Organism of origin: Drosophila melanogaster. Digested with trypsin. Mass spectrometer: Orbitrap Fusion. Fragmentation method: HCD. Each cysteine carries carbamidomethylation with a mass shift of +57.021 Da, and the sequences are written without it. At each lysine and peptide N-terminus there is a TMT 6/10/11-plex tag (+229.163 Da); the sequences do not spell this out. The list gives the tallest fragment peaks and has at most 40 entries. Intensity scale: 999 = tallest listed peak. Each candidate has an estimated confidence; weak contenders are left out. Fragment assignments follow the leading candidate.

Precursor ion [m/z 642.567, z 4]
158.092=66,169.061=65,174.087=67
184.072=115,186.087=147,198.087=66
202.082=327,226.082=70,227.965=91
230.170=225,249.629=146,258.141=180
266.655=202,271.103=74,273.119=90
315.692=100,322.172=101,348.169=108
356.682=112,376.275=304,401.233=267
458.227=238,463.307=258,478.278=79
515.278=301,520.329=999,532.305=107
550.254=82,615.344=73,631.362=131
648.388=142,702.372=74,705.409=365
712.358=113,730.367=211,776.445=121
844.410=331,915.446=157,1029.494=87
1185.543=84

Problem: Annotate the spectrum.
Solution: 376.28 (y1) | 463.31 (y2) | 520.33 (y3) | 648.39 (y4) | 705.41 (y5) | 776.45 (y6) | 401.23 (b2) | 515.28 (b3) | 730.37 (b5) | 844.41 (b6) | 915.45 (b7) | 1029.49 (b8) | 631.36 (y4-NH3) | 315.69 (y4-H2O 2+) | 712.36 (b5-H2O) | 1185.54 (b10-H2O) | 702.37 (a5) | 158.09 (internal-NA-CO) | 174.09 (internal-SN-CO) | 184.07 (internal-SN-H2O) | 186.09 (internal-NA) | 202.08 (internal-SN) | 273.12 (internal-SNA) | 230.17 (whole tag)

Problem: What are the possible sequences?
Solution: GNNQSNANSSVNSSSNAGQGSK
Match confidence: 0.99
Could also be: nothing close